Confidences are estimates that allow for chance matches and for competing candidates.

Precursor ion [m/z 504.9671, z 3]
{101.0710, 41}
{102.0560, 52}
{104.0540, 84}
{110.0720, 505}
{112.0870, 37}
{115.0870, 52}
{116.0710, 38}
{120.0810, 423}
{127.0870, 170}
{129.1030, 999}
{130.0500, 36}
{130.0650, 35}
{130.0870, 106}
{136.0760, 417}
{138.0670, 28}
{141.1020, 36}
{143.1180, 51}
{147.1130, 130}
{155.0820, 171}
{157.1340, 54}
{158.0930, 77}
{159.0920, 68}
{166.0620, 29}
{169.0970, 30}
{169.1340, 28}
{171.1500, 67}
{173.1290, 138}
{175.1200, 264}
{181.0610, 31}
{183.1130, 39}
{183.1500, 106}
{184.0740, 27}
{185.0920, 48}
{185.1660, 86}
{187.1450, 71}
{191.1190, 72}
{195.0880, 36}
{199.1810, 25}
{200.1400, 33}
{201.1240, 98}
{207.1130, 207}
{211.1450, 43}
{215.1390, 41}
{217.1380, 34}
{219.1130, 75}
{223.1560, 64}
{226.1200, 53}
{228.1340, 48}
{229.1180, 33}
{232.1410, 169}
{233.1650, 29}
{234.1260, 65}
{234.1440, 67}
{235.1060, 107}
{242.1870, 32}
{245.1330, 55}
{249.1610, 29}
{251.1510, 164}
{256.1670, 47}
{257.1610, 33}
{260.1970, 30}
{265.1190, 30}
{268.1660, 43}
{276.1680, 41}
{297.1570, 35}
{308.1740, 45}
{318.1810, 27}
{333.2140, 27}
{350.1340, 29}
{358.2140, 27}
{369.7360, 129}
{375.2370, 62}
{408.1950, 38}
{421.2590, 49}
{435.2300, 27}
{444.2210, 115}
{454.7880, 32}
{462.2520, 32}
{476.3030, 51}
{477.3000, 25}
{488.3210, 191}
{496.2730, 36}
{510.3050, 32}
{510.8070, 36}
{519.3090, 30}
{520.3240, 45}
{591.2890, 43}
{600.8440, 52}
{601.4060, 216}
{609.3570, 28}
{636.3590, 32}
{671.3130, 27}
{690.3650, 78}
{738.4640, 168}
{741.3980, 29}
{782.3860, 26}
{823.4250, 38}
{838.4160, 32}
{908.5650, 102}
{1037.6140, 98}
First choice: LKAYEGLHLLTVR
Conf.: confident
Modified residues: none | Chemical formula: C70H117N19O18 | Monoisotopic mass: 1511.8824 Da | Mass error: -1.9 ppm | Cleavages seen: 9 of 12 | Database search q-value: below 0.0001 | Taxon: Neurospora crassa
What each peak is: 110.07: H immonium, 136.08: Y immonium, 175.12: y1, 601.41: y5, 488.32: y4, 738.46: y6, 369.74: y6++, 908.57: y8, 1037.61: y9, 158.09: y1-NH3, 375.24: y3, 102.06: E immonium, 600.84: y10++, 421.26: internal-GLHL, 308.17: internal-GLH, 112.09: R-NH3 immonium, 510.81: y9-H2O++ isotope, 257.16: y2-NH3, 636.36: y11++, 510.31: y9-H2O++, 454.79: y8++, 242.19: b2, 519.31: y9++, 350.13: internal-YEG, 358.21: y3-NH3

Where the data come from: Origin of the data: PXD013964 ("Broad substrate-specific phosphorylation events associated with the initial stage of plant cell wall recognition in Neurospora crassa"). The sample originates from Neurospora crassa. Mycelia lysed, reduced, alkylated, trypsin digested, C18 desalted; 200 µg peptides enriched for phosphopeptides by Fe3+-NTA IMAC; label-free LC-MS/MS on Q Exactive (HF) for global and phospho-proteome. Sample conditions: strain: FGSC 2489; genotype: wild type; medium: Vogel's salts, pre-grown on 2% sucrose; treatment: D-xylose; dose: 2 mM; time: 2 minute. Enzyme: trypsin.